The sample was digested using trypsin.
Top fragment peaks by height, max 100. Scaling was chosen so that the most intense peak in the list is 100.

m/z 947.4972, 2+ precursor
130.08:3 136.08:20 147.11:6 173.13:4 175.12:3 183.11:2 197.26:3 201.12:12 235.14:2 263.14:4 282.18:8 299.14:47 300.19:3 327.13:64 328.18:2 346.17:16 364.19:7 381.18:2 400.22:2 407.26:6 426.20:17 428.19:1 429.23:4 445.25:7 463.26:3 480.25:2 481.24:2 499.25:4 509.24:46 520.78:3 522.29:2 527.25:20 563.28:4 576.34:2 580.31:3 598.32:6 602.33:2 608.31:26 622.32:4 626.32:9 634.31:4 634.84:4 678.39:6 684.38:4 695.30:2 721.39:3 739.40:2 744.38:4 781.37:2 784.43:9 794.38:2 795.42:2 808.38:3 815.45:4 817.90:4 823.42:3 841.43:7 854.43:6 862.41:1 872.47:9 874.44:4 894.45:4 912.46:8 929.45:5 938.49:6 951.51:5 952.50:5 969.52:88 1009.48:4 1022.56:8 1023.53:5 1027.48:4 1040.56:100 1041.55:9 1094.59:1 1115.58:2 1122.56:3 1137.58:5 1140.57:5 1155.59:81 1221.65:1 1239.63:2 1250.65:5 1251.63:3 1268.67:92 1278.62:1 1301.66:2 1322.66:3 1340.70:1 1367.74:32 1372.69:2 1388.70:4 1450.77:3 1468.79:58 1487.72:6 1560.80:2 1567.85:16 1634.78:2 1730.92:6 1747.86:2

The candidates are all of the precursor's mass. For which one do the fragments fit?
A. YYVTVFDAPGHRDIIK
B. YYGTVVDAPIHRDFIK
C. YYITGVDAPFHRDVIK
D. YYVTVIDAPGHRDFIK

Candidate D, YYVTVIDAPGHRDFIK. Matches (b and y ions) = 17 for A, 16 for B, 9 for C and 30 for D.

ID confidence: near certain
Explained peaks: 147.11: y1, 407.26: y3, 522.29: y4, 678.39: y5, 815.45: y6, 872.47: y7, 969.52: y8, 1040.56: y9, 520.78: y9 2+, 1155.59: y10, 1268.67: y11, 634.84: y11 2+, 1367.74: y12, 684.38: y12 2+, 1468.79: y13, 1567.85: y14, 784.43: y14 2+, 1730.92: y15, 327.13: b2, 426.20: b3, 527.25: b4, 626.32: b5, 739.40: b6, 854.43: b7, 1372.69: b12, 1487.72: b13, 1634.78: b14, 817.90: b14 2+, 1747.86: b15, 874.44: b15 2+, 130.08: y1-NH3, 951.51: y8-H2O, 952.50: y8-NH3, 1022.56: y9-H2O, 1023.53: y9-NH3, 1137.58: y10-H2O, 1250.65: y11-H2O, 1251.63: y11-NH3, 1450.77: y13-H2O, 509.24: b4-H2O, 608.31: b5-H2O, 721.39: b6-H2O, 299.14: a2, 499.25: a4, 598.32: a5, 938.49: parent-H2O 2+, 173.13: int(VT-CO), 183.11: int(VT-H2O), 201.12: int(VT), 235.14: int(YV-CO), 263.14: int(YV), 282.18: int(VTV-H2O), 300.19: int(VTV), 328.18: int(VID), 346.17: int(YVT-H2O), 364.19: int(YVT), 429.23: int(TVID), 463.26: int(YVTV), 136.08: imm. Y